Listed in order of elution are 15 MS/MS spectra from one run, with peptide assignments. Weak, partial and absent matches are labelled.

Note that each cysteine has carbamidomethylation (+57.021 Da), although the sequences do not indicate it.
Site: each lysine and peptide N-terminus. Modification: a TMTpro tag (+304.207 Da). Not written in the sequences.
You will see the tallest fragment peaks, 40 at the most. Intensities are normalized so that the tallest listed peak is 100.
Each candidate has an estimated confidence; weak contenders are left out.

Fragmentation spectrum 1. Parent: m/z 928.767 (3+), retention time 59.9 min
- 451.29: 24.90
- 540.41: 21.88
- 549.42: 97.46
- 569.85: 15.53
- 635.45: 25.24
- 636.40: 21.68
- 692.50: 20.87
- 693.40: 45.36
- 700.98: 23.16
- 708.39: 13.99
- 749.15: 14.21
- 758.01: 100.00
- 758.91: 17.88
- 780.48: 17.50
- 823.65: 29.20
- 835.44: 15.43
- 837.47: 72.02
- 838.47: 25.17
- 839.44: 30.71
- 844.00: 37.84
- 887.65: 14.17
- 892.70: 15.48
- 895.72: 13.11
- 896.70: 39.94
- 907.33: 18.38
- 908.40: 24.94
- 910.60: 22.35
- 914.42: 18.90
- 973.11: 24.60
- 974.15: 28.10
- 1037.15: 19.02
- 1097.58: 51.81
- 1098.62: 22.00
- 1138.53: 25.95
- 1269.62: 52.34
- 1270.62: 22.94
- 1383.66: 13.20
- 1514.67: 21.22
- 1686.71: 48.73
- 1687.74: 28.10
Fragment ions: 451.29: y1 | 549.42: y8^2 | 635.45: y10^2 | 636.40: y3 | 692.50: b11^2 | 693.40: y4 | 700.98: y11^2 | 758.01: b12^2 | 780.48: y5 | 837.47: y6 | 844.00: b14^2 | 892.70: b15^2 | 974.15: b16^2 | 1037.15: b18-18^2 | 1097.58: y8 | 1098.62: y8 isotope | 1269.62: y10 | 1270.62: y10 isotope | 1383.66: b11 or y11-17 | 1514.67: b12 | 1686.71: b14 | 1687.74: b14 isotope
Possible peptides:
1. DMRMGGGGAMN[+0.9840]MGDPYGSGGQK selected as M+1 [fairly high]
Share of listed intensity explained: 68%

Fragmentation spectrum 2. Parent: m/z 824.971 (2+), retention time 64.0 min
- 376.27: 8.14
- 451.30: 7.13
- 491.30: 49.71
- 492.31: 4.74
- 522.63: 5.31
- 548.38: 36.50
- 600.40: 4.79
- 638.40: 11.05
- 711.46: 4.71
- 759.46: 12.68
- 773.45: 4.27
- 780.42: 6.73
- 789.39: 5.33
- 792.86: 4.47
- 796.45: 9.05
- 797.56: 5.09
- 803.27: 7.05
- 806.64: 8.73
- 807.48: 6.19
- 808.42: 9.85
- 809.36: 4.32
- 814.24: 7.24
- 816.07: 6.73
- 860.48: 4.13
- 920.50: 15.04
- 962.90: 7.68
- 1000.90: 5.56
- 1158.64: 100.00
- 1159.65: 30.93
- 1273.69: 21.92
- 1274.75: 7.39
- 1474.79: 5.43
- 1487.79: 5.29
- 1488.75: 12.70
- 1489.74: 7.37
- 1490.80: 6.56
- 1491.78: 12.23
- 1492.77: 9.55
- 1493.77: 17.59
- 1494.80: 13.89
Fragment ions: 376.27: b1 | 491.30: b2 | 492.31: b2 isotope | 548.38: b3 | 773.45: y6 | 789.39: b5 | 816.07: precursor-18^2 | 860.48: y7 | 1158.64: y10 | 1159.65: y10 isotope | 1273.69: y11 | 1274.75: y11 isotope | 1474.79: b11
Possible peptides:
1. AN[+0.9840]GLQSCVIIIR [high]
Share of listed intensity explained: 56%; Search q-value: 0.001

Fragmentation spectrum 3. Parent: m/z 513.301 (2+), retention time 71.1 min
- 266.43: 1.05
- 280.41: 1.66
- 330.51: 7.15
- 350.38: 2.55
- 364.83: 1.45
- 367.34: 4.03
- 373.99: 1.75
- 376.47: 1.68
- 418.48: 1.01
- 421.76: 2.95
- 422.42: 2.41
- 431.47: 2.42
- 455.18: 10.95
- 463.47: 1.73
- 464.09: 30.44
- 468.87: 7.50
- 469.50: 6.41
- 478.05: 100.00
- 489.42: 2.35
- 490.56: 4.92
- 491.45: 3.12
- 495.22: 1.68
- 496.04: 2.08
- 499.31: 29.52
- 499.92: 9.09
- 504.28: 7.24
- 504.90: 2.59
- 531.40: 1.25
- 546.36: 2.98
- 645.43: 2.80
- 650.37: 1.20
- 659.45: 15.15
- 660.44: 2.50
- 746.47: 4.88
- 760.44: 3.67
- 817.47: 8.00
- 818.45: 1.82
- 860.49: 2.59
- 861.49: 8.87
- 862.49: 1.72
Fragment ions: 489.42: b2 | 504.28: precursor-18^2 | 546.36: b3 | 659.45: b4 | 660.44: b4 isotope | 746.47: b5 | 860.49: b6
Possible peptides:
1. AIGISNF [low]
2. ALGLSNF [very low]

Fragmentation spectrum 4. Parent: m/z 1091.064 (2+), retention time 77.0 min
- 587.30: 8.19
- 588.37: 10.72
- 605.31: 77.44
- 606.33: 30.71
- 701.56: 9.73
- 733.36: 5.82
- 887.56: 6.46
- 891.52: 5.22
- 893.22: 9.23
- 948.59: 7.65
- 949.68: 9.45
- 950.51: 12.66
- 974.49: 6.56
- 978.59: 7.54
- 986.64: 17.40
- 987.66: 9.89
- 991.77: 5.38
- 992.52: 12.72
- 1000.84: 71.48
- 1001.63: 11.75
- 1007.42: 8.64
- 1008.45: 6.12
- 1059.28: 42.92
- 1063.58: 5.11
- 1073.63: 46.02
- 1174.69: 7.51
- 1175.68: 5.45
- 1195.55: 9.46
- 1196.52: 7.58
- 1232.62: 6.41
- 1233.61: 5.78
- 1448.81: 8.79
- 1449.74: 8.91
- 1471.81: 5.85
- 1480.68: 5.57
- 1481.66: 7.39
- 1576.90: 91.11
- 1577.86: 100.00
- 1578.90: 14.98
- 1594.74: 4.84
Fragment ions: 587.30: y5-18 | 588.37: b3 | 605.31: y5 | 606.33: y5 isotope | 701.56: b4 | 733.36: y6 | 887.56: b6 | 893.22: y7 | 950.51: y8 | 986.64: b7 | 987.66: b7 isotope | 1007.42: y9 | 1008.45: y9 isotope | 1174.69: b9 | 1175.68: b9 isotope | 1195.55: y11 | 1196.52: y11 isotope | 1448.81: b12 | 1449.74: b12 isotope | 1480.68: y14 | 1576.90: b13 | 1577.86: b13 isotope
Possible peptides:
1. ALVIGEVTSGGCQPPQTY [high]
Share of listed intensity explained: 62%; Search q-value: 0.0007

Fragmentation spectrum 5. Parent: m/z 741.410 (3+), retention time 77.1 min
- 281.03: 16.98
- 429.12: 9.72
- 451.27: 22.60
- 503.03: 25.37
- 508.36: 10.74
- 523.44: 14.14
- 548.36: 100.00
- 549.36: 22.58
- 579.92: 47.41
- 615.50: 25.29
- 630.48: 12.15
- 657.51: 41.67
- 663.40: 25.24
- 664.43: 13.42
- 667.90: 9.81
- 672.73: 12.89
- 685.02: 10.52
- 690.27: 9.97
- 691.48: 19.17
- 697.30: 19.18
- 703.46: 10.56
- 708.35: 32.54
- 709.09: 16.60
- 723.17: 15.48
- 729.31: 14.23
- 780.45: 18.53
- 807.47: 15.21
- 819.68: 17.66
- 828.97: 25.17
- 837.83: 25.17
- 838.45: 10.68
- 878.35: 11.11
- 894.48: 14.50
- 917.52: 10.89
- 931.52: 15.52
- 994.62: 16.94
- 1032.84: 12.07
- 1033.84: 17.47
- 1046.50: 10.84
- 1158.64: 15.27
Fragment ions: 451.27: y1 | 548.36: y2 | 549.36: y2 isotope | 579.92: b8^2 | 615.50: b9^2 | 663.40: y3 | 664.43: y3 isotope | 672.73: b10^2 | 703.46: b4 | 708.35: b11^2 | 780.45: b13^2 | 807.47: y5 | 828.97: b14-18^2 | 837.83: b14^2 | 878.35: y6 | 931.52: b6 | 1046.50: y8-18 | 1158.64: b8
Possible peptides:
1. DGLLDLNIAN[+0.9840]AGSDPK [fairly high]
2. DGLLDLN[+0.9840]IANAGSDPK [very low]
Share of listed intensity explained: 57%; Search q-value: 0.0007

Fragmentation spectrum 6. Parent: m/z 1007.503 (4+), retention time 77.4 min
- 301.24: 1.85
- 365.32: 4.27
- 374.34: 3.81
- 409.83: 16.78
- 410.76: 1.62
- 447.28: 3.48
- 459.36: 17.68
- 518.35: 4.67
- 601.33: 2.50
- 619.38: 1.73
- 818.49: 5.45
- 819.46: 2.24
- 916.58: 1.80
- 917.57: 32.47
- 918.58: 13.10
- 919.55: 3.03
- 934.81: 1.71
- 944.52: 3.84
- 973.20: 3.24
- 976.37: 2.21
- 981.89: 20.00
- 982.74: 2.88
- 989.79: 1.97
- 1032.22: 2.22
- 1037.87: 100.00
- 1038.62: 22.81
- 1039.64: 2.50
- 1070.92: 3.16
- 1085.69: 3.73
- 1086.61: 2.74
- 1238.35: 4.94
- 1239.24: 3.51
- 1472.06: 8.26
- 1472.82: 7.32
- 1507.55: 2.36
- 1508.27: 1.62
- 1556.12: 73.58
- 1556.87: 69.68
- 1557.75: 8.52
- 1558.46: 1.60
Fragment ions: 374.34: b5^2 | 409.83: b6^2 | 447.28: b2 | 459.36: b7^2 | 518.35: b3 | 601.33: b4-18 | 619.38: b4 | 818.49: b6 | 819.46: b6 isotope | 917.57: b7 | 918.58: b7 isotope | 981.89: y24^3 | 1037.87: y26^3 | 1085.69: b9 | 1086.61: b9 isotope | 1238.35: y20^2 | 1472.06: y24^2 | 1507.55: y25^2 | 1556.12: y26^2
Possible peptides:
1. AAATQAVPAPNQQPEVFCNQIFINNEWHDAVSR [fairly high]
Share of listed intensity explained: 68%; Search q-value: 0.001

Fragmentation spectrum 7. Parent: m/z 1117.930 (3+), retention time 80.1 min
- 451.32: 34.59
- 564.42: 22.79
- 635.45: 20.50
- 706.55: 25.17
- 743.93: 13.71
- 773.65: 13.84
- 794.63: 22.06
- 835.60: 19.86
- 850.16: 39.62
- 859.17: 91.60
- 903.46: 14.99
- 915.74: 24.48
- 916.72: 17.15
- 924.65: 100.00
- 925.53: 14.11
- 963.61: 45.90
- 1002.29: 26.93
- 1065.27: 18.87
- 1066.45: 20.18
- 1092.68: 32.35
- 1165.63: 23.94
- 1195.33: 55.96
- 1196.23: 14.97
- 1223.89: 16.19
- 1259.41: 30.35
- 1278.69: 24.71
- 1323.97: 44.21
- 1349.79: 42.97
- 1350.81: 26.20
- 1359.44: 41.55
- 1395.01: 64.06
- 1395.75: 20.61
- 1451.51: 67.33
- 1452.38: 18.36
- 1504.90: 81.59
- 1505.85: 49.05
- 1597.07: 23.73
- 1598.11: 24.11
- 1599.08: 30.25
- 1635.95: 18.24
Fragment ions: 451.32: y1 | 564.42: y2 | 635.45: y3 | 706.55: y4 | 743.93: b10^2 or y12-18^2 | 794.63: b11^2 | 835.60: y5 | 850.16: b12-18^2 | 859.17: b12^2 | 903.46: b5 | 915.74: b13-18^2 | 924.65: b13^2 | 963.61: y7 | 1002.29: y16^2 | 1065.27: b16-18^2 | 1066.45: b6 | 1092.68: y8 | 1165.63: b7 | 1195.33: b18^2 | 1223.89: b19^2 | 1259.41: b20^2 | 1278.69: b8 | 1323.97: b21^2 | 1349.79: b9 | 1350.81: b9 isotope | 1359.44: b22^2 | 1395.01: b23^2 | 1451.51: b24^2 | 1504.90: y12 | 1505.85: y12 isotope | 1635.95: y13
Possible peptides:
1. LNNQEYVLAHTEMPTTLEGAEAAIK [high]
Share of listed intensity explained: 87%; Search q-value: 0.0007

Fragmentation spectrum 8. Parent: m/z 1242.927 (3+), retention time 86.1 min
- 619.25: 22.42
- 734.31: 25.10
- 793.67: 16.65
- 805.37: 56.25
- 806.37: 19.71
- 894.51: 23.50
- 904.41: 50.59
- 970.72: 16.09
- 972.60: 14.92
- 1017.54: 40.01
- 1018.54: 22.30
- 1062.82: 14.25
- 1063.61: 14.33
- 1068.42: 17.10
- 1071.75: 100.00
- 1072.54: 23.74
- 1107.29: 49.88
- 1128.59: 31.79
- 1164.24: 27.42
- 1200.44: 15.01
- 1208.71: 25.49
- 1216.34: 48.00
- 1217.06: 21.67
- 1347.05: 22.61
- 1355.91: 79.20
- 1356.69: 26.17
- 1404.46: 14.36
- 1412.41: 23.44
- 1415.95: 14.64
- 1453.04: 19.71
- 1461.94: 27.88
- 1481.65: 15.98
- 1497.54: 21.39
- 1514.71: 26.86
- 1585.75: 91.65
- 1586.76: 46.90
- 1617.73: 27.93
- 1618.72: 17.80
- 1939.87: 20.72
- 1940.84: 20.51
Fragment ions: 619.25: y5 | 734.31: y6 | 805.37: y7 | 806.37: y7 isotope | 894.51: y17^2 | 904.41: y8 | 970.72: b17^2 | 972.60: y19^2 | 1017.54: y9 | 1018.54: y9 isotope | 1068.42: b8 | 1071.75: y21^2 | 1107.29: y22^2 | 1164.24: y23^2 | 1355.91: b25^2 | 1412.41: b26^2 | 1461.94: b27^2 | 1514.71: b12 | 1585.75: b13 | 1586.76: b13 isotope | 1617.73: y15 | 1618.72: y15 isotope | 1939.87: b17 | 1940.84: b17 isotope
Possible peptides:
1. FGSNGEGN[+0.9840]GQFNAPTGVAVDSNGNIIVADWGNSR [low]
2. FGSN[+0.9840]GEGNGQFNAPTGVAVDSNGNIIVADWGNSR [very low]

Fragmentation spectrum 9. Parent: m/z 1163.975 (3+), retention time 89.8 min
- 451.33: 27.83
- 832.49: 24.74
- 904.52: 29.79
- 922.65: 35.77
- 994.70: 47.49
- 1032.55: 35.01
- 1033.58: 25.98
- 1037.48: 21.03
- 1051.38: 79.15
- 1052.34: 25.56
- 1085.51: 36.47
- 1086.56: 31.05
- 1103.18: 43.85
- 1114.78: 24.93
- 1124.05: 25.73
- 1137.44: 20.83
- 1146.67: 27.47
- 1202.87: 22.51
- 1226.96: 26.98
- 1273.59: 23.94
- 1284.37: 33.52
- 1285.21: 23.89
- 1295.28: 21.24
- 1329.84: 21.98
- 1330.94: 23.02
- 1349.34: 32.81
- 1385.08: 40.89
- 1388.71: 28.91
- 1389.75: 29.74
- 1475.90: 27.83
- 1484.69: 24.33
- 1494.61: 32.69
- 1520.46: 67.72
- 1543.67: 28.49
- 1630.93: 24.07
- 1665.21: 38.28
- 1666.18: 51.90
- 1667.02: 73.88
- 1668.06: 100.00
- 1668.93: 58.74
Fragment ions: 451.33: y1 | 832.49: b5 | 904.52: y6-18 | 922.65: y6 | 1032.55: b7 | 1033.58: b7 isotope | 1037.48: y7 | 1051.38: y14^2 | 1226.96: b17^2 | 1273.59: b9 | 1329.84: y19^2 | 1349.34: b19^2 | 1385.08: b20^2 | 1388.71: b10 | 1389.75: b10 isotope | 1475.90: b22-18^2 | 1484.69: b22^2 or b11-17 | 1494.61: y22^2 | 1520.46: b23^2 | 1543.67: y23^2
Possible peptides:
1. VVSLEAELQDISSQ[+0.9840]ESKDEASLAK [low]
2. VVSLEAELQ[+0.9840]DISSQESKDEASLAK [very low]

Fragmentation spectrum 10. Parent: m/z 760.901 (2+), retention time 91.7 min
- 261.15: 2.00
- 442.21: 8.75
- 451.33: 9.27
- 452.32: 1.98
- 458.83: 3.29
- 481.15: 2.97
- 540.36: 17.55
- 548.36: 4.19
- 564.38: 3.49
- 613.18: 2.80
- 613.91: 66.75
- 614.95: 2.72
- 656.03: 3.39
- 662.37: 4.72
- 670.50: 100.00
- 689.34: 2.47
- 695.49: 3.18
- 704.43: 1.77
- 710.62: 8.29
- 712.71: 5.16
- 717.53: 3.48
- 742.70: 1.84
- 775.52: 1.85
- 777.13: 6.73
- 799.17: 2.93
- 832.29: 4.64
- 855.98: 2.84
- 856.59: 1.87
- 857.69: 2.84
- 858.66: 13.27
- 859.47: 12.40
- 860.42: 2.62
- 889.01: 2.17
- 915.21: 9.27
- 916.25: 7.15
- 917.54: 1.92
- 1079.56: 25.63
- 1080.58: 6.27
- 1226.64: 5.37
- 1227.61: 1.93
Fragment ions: 442.21: y3 | 662.37: y5 | 689.34: b4 | 832.29: y7 | 1079.56: b8 | 1080.58: b8 isotope | 1226.64: b9 | 1227.61: b9 isotope
Possible peptides:
1. GPTEAVGYFLY [high]
Share of listed intensity explained: 16%; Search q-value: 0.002

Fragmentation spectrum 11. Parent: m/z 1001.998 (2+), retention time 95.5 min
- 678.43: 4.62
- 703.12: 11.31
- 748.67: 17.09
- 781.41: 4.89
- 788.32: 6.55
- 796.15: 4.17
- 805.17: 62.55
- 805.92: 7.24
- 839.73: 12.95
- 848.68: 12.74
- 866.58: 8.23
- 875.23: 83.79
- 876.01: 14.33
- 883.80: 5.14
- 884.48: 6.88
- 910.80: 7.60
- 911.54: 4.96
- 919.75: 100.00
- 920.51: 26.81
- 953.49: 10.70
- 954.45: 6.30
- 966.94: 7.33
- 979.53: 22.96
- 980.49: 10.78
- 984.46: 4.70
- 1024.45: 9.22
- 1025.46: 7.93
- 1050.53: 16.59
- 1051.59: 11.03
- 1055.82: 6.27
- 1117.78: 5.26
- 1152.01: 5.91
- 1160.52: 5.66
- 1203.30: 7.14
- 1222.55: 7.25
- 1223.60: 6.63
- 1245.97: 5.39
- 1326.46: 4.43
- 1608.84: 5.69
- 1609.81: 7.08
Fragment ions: 678.43: b3 | 781.41: y7 | 866.58: b5 | 953.49: y9 | 954.45: y9 isotope | 979.53: b6 | 980.49: b6 isotope | 1024.45: y10 | 1050.53: b7 | 1051.59: b7 isotope | 1222.55: b9 | 1223.60: b9 isotope | 1608.84: b12 | 1609.81: b12 isotope
Possible peptides:
1. NQMSTIAGDCLLSAAF [fairly high]
Share of listed intensity explained: 23%; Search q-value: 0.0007

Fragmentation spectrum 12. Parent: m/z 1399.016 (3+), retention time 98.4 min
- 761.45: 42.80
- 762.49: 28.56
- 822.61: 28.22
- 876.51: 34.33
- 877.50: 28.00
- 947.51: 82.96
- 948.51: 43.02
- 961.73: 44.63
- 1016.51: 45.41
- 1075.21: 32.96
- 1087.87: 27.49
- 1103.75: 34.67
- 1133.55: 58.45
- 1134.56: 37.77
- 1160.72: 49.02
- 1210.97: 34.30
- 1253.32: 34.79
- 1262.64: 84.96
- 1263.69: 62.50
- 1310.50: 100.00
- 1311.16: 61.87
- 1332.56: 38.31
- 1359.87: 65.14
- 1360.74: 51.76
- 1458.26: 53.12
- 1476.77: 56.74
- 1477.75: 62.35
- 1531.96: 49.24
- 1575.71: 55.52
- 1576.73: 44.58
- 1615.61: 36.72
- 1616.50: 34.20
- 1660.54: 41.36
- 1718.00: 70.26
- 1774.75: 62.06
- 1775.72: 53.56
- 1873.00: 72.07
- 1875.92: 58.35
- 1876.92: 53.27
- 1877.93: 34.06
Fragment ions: 761.45: y3 | 876.51: y4 | 947.51: y5 | 948.51: y5 isotope | 1016.51: b6 | 1087.87: y17^2 | 1133.55: y7 | 1134.56: y7 isotope | 1160.72: b18^2 | 1210.97: y19^2 | 1262.64: y8 | 1263.69: y8 isotope | 1310.50: b21^2 | 1332.56: b9 | 1476.77: y10 | 1477.75: y10 isotope | 1531.96: b25^2 | 1575.71: y11 or b26^2 | 1660.54: b28^2 | 1718.00: b29^2 | 1873.00: b31^2 | 1875.92: y14 | 1876.92: y14 isotope
Possible peptides:
1. HDSEQDNSDNN[+0.9840]TIFVQGLGENVTIESVADYFK [very low]
2. HDSEQDNSDN[+0.9840]NTIFVQGLGENVTIESVADYFK [very low]
3. HDSEQDNSDNNTIFVQGLGEN[+0.9840]VTIESVADYFK [very low]
4. HDSEQDN[+0.9840]SDNNTIFVQGLGENVTIESVADYFK [very low]

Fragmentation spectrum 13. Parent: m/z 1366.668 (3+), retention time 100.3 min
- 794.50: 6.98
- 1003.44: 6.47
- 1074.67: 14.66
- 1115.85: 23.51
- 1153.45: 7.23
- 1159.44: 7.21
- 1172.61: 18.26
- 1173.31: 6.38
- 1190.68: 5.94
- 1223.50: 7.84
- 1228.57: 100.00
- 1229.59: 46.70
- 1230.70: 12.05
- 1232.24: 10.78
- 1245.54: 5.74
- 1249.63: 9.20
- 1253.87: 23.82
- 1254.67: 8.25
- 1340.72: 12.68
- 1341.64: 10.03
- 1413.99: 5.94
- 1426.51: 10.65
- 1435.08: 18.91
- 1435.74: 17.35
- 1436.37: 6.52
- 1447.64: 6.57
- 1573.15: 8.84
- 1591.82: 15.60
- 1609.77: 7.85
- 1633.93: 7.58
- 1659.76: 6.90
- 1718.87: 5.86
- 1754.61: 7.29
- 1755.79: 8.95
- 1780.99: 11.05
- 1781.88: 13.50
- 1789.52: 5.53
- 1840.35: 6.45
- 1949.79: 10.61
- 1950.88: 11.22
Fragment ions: 1003.44: y8 | 1115.85: b17^2 or y18^2 | 1159.44: y19^2 | 1190.68: b8 | 1228.57: y10 | 1229.59: y10 isotope | 1232.24: y31^3 | 1249.63: a9 | 1253.87: b19^2 | 1426.51: b22-18^2 | 1435.08: b22^2 | 1591.82: y13 | 1633.93: b12 | 1780.99: b13 | 1781.88: b13 isotope
Possible peptides:
1. VTPDRSQ[+0.9840]TSQDLFSYQALYSYIPQNDDELELR selected as M+1 [low]
2. VTPDRSQTSQ[+0.9840]DLFSYQALYSYIPQNDDELELR selected as M+1 [very low]
3. VTPDRSQTSQDLFSYQ[+0.9840]ALYSYIPQNDDELELR selected as M+1 [very low]

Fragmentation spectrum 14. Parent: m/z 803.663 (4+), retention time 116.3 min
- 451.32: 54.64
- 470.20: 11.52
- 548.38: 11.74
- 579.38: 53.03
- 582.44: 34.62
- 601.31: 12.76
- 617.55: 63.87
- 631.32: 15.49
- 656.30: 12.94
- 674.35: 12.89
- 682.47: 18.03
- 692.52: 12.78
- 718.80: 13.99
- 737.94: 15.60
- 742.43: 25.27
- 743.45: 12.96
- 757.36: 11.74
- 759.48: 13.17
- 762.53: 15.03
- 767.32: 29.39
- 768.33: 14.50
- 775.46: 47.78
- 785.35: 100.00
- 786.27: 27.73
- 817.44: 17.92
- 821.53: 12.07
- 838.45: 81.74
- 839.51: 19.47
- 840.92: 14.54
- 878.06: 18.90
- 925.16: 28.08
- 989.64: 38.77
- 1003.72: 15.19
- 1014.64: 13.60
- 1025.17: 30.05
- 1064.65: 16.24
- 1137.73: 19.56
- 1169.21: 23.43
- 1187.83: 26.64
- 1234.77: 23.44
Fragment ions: 451.32: y1 | 579.38: y2 | 582.44: b8^2 | 682.47: b10^2 | 692.52: y3 | 762.53: b11^2 | 821.53: y4 | 838.45: b5 | 839.51: b5 isotope | 925.16: y12^2 | 989.64: y13^2 | 1014.64: b15^2 | 1025.17: y14^2 | 1064.65: b7 | 1137.73: b17-18^2 | 1187.83: y17^2 | 1234.77: b9
Possible peptides:
1. GN[+0.9840]FTLPEVAECFDEITYVELQK [medium]

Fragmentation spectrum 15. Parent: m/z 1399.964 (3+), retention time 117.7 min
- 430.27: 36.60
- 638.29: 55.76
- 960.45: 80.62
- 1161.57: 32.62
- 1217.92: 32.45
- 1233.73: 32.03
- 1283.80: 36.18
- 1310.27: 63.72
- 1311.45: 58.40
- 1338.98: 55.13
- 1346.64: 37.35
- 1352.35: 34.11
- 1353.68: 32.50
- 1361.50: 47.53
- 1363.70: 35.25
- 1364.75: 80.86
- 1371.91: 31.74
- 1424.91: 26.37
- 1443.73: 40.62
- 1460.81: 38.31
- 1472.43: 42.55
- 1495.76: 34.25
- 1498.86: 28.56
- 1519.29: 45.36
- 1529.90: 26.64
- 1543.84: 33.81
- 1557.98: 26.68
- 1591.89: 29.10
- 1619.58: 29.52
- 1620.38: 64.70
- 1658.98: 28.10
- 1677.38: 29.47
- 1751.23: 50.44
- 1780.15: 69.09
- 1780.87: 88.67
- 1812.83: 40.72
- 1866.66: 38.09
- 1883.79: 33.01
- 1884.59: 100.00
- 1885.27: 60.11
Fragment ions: 430.27: y4 | 638.29: b3 | 1161.57: y10 | 1363.70: y12 | 1619.58: b27^2 | 1658.98: y29^2 | 1751.23: y31^2 | 1780.15: y32^2 | 1883.79: b31^2
Possible peptides:
1. SMN[+0.9840]GALAFVDTSDCTVMNIAEHYMASDVEWDPTGR selected as M+2 [low]

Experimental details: Sample organism: Homo sapiens. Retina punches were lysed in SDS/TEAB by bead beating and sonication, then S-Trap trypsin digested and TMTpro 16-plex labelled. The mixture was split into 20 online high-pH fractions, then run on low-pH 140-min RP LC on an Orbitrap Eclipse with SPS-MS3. Sample conditions: material: retina (macular punch inferior to fovea); mixed in multiplex: post-mortem interval 12 h and 18 h, 7 donors; fraction: high pH fraction 26% acetonitrile. Cleavage enzyme: trypsin. Data were collected with CID fragmentation on Orbitrap Eclipse. MS2 resolution: low (0.5 m/z tolerance).